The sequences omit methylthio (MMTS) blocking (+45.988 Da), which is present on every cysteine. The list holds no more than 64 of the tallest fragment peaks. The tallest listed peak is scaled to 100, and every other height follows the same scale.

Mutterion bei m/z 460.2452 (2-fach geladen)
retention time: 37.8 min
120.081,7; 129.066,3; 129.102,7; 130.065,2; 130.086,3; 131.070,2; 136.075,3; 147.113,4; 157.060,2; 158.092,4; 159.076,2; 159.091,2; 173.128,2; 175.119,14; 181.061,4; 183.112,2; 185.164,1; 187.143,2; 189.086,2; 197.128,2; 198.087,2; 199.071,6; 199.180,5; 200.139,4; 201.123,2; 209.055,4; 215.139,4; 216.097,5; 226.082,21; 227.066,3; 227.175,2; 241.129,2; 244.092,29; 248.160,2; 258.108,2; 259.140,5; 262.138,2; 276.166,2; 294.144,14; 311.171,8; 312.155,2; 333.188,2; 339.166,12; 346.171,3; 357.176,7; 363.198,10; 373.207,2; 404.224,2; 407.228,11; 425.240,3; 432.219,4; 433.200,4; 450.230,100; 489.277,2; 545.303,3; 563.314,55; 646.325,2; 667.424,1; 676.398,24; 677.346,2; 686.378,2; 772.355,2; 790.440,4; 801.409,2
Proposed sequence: ENLISSTR, 99%
Modifications: none | Elemental formula: C37H66N12O15 | Monoisotopic mass: 918.4771 Da | Precursor mass error: -1.3 ppm | Backbone bonds with an ion: 7 of 7 | Measured neutral mass: 918.476 Da | Residues whose order the peaks leave open: none
Ions assigned: {"158.092": "y1-NH3", "173.128": "int. IS-CO", "175.119": "y1", "183.112": "int. IS-H2O", "189.086": "int. ST", "199.180": "int. LI-CO", "201.123": "int. IS", "216.097": "a2", "226.082": "b2-H2O", "227.066": "b2-NH3", "227.175": "int. LI", "244.092": "b2", "259.140": "y2-NH3", "276.166": "y2", "339.166": "b3-H2O", "346.171": "y3-NH3", "357.176": "b3", "363.198": "y3", "432.219": "y4-H2O", "433.200": "y4-NH3", "450.230": "y4", "545.303": "y5-H2O", "563.314": "y5", "676.398": "y6", "790.440": "y7"}

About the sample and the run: The sample was obtained from Marchantia polymorpha. Digestion enzyme: trypsin. Fragmentation was carried out by HCD, with Orbitrap Exploris 480 as the instrument.